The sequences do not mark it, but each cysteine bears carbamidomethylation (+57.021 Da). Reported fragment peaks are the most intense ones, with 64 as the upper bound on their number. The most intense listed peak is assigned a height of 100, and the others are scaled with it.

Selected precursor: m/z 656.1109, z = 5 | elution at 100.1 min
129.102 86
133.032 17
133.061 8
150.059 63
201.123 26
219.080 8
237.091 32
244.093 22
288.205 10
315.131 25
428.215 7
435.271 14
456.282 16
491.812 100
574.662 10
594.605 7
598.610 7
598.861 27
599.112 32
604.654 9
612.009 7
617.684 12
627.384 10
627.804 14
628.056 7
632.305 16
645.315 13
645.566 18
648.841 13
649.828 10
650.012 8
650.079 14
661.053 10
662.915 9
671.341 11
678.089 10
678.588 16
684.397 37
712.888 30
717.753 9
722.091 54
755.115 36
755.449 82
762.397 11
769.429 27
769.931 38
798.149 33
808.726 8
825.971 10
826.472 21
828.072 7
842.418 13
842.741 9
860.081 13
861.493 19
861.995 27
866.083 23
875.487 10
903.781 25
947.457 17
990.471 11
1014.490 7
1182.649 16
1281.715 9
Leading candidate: DMVRFLLAAGADREHKTDEMHTALMEASM 0.90
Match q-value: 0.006 | Protein match: Ankyrin repeat domain-containing protein 17 isoform X1 (LOC113496677, A0A7E5VUF2)
Explained peaks: y1 (150.059) | y2 (237.091) | b24^3+ (903.781) | b23^3+ (866.083) | b25^3+ (947.457) | b22^3+ (842.418) | b26^3+ (990.471) | b6 (762.397) | b7 (875.487) | a2 (219.080) | b21^3+ (808.726)

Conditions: Biological source: Trichoplusia ni. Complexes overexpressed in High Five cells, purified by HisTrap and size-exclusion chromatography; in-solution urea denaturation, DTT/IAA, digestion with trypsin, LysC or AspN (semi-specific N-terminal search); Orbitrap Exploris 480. The sample: strain: High Five cells; material: purified recombinant human UBR4/KCMF1/CALM1 complex with copurified insect proteins; extract: HisTrap affinity and size-exclusion purification. Proteolysis: Asp-N. The peptide ions were fragmented by HCD; the mass spectrometer was Orbitrap Exploris 480.